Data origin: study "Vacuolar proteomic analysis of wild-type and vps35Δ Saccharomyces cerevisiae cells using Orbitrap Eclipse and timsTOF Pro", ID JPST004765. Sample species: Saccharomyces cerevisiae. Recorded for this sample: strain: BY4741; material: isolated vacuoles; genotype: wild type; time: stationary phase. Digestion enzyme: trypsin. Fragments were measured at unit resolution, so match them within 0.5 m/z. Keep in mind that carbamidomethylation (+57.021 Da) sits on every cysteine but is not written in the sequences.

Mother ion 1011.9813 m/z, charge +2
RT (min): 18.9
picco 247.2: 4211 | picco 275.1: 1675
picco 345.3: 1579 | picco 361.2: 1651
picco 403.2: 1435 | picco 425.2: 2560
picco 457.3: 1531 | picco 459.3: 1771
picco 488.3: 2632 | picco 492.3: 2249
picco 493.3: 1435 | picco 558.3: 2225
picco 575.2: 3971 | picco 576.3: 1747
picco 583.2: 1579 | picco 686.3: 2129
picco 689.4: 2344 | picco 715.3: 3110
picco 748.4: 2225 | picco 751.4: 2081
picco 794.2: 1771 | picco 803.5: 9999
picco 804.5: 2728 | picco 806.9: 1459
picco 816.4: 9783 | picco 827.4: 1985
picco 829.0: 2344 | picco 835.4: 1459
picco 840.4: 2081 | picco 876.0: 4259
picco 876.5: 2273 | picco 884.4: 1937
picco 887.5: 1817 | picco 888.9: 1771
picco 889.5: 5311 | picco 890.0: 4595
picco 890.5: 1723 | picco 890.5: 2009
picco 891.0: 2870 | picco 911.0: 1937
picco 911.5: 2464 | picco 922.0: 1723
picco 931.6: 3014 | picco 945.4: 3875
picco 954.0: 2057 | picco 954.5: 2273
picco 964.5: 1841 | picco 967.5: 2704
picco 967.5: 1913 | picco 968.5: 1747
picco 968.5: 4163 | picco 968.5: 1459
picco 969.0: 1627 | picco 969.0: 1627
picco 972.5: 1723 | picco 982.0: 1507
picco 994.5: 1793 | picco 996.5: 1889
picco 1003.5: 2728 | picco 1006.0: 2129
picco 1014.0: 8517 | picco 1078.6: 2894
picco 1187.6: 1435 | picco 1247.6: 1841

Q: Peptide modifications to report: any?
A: Yes, it is modified: oxidation on M14.

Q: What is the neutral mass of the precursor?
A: By the relation M = (m/z − 1.00728) × 2, M is 2021.948 Da.

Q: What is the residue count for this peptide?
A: Peptide length = 18 residues.

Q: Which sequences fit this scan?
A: NCQGDLQEFKPTIM[+15.9949]VGVA, 99%

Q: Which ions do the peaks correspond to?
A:
* 803.5 = y8
* 816.4 = b7
* 889.5 = b15++
* 247.2 = a2
* 575.2 = b5
* 945.4 = b8
* 931.6 = y9
* 1078.6 = y10
* 804.5 = y8 isotope
* 492.3 = y5
* 576.3 = b5 isotope
* 275.1 = b2
* 345.3 = y4
* 403.2 = b3

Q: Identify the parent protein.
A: Long-chain-fatty-acid--CoA ligase 1 (FAA1, P30624), residues 348 to 365.

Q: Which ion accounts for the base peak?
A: That's y8 at m/z 803.5, in other words the last 8 residues (PTIMVGVA), charge 1+.

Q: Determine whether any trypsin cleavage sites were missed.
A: Count: 0.